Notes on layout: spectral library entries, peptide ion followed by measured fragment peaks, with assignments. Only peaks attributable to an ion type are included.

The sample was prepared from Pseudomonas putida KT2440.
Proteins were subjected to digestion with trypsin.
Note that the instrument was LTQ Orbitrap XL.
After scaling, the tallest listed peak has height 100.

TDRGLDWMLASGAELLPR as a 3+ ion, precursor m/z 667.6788
143.117|33.7 [int GL-CO]
159.091|37.4 [Imm-W]
171.113|6.2 [int GL]
175.119|43.6 [y1]
272.171|48.0 [y2]
385.254|20.4 [y3]
488.219|5.9 [b8++]
498.337|13.2 [y4]
627.380|26.3 [y5]
658.308|38.4 [b6]
698.421|14.5 [y6]
755.439|71.2 [y7]
842.471|100.0 [y8]
913.509|77.0 [y9]
975.432|88.7 [b8]
1026.600|12.7 [y10]
ID confidence: 99%